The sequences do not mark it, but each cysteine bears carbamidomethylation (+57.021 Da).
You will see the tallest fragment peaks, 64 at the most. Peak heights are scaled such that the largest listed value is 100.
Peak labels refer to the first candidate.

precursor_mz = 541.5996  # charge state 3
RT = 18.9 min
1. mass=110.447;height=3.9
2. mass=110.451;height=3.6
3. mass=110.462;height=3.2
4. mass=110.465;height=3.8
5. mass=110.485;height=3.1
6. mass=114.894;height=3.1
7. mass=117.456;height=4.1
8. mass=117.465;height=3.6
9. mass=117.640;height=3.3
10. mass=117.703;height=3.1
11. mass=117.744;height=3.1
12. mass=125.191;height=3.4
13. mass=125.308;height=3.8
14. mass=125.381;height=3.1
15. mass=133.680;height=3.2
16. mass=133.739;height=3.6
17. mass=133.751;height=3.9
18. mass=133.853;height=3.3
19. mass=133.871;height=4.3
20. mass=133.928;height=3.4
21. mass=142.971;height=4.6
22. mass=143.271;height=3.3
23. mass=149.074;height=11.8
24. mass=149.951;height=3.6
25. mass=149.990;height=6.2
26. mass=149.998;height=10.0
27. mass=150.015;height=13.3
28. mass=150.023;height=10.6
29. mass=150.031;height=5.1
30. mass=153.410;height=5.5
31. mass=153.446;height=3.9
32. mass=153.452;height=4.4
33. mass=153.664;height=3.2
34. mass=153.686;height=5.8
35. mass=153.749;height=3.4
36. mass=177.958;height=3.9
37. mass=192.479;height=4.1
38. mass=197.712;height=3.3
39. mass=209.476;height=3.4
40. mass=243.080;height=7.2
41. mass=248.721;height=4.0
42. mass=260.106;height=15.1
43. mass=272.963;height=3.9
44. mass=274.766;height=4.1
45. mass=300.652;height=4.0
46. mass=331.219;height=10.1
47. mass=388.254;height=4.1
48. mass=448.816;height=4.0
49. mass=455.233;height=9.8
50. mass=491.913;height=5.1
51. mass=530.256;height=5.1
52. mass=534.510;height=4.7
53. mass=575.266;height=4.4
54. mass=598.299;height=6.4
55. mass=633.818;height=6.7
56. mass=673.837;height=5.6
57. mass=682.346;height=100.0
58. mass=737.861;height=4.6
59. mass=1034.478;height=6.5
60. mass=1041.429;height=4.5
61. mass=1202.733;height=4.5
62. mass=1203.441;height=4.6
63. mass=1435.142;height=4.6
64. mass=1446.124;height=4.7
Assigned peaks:
b2-NH3: 243.08
b2: 260.11
y2: 331.22
y10³⁺: 455.23
y8²⁺: 598.30
y9²⁺: 633.82
y10-NH3²⁺: 673.84
y10²⁺: 682.35
y11-NH3²⁺: 737.86
ID: MQPASAK[GG]WYDRR, probability 90%
Mods: a diglycine remnant of ubiquitin on K7; Chemical formula: C70H107N23O20S; Calculated monoisotopic mass: 1621.7783 Da; Explained intensity: 40%; Protein match: Prostaglandin E synthase 3 (PTGES3, Q15185); Protein positions: 1-12; Taxon: Homo sapiens; Precursor neutral mass: 1621.777 Da

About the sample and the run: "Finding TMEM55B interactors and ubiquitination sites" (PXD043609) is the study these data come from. The material is from Homo sapiens. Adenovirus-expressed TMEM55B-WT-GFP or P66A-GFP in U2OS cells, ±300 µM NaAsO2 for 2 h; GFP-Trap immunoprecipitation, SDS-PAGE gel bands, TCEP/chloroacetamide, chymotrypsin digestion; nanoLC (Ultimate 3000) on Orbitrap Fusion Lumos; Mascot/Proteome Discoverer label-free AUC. Mass spectrometer: Orbitrap Fusion Lumos. Fragmentation method: HCD.